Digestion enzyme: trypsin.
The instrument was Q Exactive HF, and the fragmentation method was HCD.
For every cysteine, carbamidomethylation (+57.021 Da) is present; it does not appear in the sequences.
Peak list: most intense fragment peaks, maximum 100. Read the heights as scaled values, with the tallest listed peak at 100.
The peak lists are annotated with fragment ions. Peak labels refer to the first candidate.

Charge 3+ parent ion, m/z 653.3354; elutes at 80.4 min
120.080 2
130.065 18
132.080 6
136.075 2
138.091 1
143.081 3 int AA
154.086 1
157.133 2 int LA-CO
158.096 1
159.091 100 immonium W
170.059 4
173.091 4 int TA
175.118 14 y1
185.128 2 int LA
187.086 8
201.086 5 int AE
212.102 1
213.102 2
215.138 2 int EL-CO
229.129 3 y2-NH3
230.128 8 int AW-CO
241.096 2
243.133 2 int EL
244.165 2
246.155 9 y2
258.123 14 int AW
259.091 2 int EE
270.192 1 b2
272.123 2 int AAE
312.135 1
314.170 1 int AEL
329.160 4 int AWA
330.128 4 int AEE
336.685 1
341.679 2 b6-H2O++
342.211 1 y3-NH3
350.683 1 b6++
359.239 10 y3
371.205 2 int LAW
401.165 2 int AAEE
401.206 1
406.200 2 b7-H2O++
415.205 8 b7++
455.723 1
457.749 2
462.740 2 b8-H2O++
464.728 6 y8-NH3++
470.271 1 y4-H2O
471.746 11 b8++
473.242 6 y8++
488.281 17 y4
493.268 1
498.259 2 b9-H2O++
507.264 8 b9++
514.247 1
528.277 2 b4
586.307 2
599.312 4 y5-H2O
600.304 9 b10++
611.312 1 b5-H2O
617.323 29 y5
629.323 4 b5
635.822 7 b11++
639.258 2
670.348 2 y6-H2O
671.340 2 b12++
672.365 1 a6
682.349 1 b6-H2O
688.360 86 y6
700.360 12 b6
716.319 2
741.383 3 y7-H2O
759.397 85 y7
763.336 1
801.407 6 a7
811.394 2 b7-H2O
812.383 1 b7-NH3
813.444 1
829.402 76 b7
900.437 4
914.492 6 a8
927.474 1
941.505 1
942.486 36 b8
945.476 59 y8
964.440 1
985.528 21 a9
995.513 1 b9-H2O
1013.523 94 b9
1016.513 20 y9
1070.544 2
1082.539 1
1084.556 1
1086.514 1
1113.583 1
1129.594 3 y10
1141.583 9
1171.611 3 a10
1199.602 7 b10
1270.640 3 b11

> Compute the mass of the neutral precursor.
Applying (m/z − 1.00728) × 3 yields 1956.984 Da.

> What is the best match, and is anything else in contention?
#1 LREETAELAWAAEEIAR 99%

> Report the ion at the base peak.
m/z 159.091 is assigned as immonium W, that is, the immonium ion of tryptophan.

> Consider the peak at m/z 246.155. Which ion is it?
The peak at m/z 246.155 is assigned to y2, which represents the last 2 residues (AR), charge 1+.